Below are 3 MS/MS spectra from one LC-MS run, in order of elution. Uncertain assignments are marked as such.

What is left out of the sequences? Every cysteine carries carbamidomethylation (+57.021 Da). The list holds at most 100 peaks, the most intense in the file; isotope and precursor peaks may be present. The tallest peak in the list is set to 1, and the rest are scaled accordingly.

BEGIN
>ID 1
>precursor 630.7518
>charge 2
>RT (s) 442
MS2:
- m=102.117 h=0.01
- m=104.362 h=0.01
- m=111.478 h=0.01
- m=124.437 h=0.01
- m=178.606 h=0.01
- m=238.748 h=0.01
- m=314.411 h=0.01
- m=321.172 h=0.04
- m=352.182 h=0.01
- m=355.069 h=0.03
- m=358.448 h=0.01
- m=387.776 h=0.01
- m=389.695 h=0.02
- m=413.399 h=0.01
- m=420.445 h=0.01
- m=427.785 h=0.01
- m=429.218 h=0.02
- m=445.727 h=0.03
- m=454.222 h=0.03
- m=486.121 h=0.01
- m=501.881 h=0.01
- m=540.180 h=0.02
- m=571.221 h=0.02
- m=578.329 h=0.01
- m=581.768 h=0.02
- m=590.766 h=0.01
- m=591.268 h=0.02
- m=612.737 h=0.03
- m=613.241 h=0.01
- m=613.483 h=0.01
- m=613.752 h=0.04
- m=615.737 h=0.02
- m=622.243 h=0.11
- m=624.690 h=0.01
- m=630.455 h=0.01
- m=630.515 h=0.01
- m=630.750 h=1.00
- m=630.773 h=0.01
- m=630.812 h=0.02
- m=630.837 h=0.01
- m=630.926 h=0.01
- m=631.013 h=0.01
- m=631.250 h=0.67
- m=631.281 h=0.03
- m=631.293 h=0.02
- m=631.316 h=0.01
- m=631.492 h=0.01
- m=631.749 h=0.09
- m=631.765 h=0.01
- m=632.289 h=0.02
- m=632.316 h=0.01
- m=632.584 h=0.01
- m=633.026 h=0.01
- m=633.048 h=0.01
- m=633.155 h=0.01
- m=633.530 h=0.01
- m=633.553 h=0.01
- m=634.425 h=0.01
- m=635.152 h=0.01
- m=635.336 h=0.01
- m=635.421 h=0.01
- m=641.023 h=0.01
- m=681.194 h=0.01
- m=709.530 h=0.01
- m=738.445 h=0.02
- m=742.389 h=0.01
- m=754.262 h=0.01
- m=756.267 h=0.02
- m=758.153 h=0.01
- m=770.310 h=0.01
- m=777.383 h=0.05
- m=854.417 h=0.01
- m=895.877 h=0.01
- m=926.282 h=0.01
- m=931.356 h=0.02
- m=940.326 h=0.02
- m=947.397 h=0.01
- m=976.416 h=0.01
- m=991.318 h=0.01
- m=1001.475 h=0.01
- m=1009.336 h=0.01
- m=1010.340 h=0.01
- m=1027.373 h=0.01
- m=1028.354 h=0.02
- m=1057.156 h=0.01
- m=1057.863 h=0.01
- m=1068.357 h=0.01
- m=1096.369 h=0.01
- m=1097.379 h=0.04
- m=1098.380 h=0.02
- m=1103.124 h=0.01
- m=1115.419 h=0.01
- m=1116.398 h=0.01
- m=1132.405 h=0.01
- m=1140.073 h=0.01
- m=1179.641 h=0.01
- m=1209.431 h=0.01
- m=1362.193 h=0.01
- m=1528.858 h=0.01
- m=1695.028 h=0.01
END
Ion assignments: no ion series assigned
Top hit: no reliable match

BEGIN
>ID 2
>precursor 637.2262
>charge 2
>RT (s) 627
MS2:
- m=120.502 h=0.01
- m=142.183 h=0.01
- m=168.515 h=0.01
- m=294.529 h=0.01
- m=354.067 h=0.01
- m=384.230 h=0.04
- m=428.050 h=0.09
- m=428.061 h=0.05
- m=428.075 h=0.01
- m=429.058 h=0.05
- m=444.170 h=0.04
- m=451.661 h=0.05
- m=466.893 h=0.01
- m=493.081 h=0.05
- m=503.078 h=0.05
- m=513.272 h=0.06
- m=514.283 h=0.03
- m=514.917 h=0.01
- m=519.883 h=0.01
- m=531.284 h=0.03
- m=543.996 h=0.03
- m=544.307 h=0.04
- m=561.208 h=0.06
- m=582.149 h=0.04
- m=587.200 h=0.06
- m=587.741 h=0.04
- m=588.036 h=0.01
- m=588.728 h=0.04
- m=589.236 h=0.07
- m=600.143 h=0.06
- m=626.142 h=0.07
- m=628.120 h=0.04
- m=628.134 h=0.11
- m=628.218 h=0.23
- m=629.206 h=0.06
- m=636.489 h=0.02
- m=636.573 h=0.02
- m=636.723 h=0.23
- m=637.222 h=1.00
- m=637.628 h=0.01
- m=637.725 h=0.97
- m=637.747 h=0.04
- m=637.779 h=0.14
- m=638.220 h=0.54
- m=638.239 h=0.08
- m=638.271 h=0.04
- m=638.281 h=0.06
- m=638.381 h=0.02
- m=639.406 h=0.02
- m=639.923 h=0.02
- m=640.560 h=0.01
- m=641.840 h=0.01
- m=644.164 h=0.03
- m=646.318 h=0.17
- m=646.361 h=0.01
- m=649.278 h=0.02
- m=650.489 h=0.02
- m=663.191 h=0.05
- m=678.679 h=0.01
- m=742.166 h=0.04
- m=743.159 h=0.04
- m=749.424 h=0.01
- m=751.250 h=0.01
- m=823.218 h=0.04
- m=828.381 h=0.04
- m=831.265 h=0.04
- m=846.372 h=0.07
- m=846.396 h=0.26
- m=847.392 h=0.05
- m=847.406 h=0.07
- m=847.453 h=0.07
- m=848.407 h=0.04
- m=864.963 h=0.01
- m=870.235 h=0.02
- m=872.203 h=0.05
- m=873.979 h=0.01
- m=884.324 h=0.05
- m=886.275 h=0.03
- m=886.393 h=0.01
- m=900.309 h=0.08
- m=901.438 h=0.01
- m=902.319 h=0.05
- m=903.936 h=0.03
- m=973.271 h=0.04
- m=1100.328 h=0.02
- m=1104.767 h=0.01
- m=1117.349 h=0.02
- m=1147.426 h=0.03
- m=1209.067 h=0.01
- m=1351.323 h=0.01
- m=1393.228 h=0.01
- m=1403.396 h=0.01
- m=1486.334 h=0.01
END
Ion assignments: no ion series assigned
Top hit: not identified

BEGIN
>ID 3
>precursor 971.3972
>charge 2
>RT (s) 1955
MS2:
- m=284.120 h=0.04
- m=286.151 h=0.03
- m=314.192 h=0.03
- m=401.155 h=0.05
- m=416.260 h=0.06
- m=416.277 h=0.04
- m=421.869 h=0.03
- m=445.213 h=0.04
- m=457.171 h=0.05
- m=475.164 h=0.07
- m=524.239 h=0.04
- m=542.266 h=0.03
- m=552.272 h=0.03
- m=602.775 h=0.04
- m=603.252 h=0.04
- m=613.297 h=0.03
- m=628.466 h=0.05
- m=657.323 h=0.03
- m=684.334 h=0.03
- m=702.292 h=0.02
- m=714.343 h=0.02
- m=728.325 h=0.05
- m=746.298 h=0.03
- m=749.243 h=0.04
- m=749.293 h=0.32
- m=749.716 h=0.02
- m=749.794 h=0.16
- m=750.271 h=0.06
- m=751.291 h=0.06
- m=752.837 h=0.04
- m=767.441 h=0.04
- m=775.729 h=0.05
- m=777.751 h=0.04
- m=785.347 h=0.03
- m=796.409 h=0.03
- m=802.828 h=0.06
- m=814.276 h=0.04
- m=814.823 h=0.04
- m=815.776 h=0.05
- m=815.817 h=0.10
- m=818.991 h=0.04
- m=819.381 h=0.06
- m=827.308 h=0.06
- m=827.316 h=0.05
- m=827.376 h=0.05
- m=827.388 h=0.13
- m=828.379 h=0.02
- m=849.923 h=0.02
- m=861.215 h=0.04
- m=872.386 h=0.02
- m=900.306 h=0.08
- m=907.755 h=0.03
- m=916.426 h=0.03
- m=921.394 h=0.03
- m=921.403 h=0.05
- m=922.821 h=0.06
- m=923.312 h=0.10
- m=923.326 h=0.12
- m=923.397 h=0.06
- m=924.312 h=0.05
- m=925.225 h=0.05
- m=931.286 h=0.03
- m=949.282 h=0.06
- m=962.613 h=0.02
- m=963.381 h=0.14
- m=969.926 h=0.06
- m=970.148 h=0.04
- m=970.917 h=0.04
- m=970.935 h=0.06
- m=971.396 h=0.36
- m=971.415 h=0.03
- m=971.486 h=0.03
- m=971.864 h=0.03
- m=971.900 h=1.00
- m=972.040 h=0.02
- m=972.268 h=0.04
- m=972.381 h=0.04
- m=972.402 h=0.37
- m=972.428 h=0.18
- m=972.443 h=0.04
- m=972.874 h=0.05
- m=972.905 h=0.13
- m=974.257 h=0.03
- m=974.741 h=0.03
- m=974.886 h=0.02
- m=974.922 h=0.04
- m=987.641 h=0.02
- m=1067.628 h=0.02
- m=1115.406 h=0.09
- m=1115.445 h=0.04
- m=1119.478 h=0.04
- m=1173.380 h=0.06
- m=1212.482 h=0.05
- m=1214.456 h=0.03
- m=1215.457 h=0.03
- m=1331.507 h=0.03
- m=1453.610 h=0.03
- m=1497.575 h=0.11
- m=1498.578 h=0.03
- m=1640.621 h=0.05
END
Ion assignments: 416.260 y4, 827.376 y7 +PAY(ph), 1214.456 y10 +SGY(ph), 1497.575 y13 +PAD, 749.293 y13++, 814.823 y14++ +M, 445.213 b4, 542.266 b5 +P, 613.297 b6 +A, 728.325 b7 +D, 872.386 b9 +SG, 1115.406 b10 +Y(ph), 1212.482 b11 +P, 286.151 y3-NH3, 971.396 precursor++, 749.794 y13++ iso1, 828.379 y7 iso1, 1215.457 y10 iso1, 1498.578 y13 iso1
Top hit: LAEMPADSGY(ph)PAY(ph)LGAR
Confidence: 0.95
Other possibilities: -
Calculated mass: 1940.7781 Da; Precursor mass error: +0.9 ppm; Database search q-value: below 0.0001; Protein: V-type proton ATPase catalytic subunit A (ATP6V1A, P38606)

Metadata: The sample was prepared from Homo sapiens. Sample details: strain: HEK293T; material: cell lysate; extract: TiO2 phosphopeptide enrichment. Enzyme: trypsin.